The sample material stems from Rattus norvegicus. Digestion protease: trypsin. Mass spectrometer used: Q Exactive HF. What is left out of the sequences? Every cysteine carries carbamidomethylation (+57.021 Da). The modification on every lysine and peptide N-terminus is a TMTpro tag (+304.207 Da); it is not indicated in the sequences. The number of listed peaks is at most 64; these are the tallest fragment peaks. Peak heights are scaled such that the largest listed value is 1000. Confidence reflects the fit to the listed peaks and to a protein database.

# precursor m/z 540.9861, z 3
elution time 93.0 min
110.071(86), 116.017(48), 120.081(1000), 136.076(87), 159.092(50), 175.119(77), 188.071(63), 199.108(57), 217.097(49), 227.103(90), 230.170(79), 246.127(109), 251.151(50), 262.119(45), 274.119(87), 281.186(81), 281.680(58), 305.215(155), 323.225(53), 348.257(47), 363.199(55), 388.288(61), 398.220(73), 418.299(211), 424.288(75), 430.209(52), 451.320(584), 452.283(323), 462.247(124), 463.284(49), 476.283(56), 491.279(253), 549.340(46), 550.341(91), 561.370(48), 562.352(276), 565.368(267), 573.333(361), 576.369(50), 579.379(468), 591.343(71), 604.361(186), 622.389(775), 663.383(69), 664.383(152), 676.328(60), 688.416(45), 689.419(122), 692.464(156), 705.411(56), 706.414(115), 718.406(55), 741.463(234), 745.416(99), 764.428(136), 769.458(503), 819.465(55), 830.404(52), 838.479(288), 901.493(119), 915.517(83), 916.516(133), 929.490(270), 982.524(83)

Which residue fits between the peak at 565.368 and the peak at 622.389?
Gap 57.021: glycine (G), residue mass 57.021.

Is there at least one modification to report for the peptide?
No modification to report.

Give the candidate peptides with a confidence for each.
FIGFCIQK
Estimated probability: 99%
Next best: none found

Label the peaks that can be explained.
* 451.320 = y1
* 579.379 = y2
* 692.464 = y3
* 452.283 = b1
* 565.368 = b2
* 622.389 = b3
* 769.458 = b4
* 929.490 = b5
* 561.370 = y2-H2O
* 562.352 = y2-NH3
* 281.680 = y2-NH3++
* 424.288 = a1
* 741.463 = a4
* 901.493 = a5
* 120.081 = F immonium
* 305.215 = cleaved tag
Likely interfering peptide: GEITPELLGVMR (3+, m/z 540.31): y1 175.119, y4 462.247, b2 491.279, b3 604.361, y6 688.416, b4 705.411